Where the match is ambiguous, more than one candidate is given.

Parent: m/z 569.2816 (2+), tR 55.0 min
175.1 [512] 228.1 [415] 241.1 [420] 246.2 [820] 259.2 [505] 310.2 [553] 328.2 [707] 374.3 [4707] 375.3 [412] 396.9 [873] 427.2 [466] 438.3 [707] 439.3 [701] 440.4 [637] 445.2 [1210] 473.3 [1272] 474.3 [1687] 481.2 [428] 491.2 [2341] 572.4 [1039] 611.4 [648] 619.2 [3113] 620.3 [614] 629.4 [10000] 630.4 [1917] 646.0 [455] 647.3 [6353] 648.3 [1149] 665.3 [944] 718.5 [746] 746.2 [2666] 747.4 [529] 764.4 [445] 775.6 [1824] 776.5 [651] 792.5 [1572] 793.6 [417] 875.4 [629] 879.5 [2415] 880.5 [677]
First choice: EESYGVVQAR
How sure: 0.99
Lower-ranked matches: nothing close
Formula: C48H76N14O18 | Backbone bonds with an ion: 8 of 9 | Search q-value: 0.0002 | Protein match: Uncharacterized protein (Bd0274, Q6MR27) | Position in protein: 47-56 | Order taken from the database: none
What each peak is: y1+ +R 175.1; y2+ +A 246.2; y3+ +Q 374.3; y4+ +V 473.3; y5+ +V 572.4; y6+ +G 629.4; y7+ +Y 792.5; y7++ 396.9; y8+ +S 879.5; b2+ +EE 259.2; b6+ 665.3; b7+ +V 764.4; y2-H2O+ 228.1; y6-H2O+ 611.4; b2-H2O+ 241.1; b3-H2O+ 328.2; b4-H2O+ 491.2; b6-H2O+ 647.3; b8-NH3+ 875.4; a4+ 481.2; y3+ isotope 375.3; y6+ isotope 630.4; b6-H2O+ isotope 648.3; y7+ isotope 793.6; y8+ isotope 880.5

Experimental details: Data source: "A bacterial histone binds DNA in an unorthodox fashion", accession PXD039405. Sample details: organism: Bdellovibrio bacteriovorus; material: cells; extract: sucrose gradient top fraction (soluble cytosolic proteins); method: LTQ Orbitrap Velos, CID, 120 min stepped gradient. Proteolysis was carried out with trypsin. Method used for fragmentation: CID. Fragment tolerance: 0.5 m/z.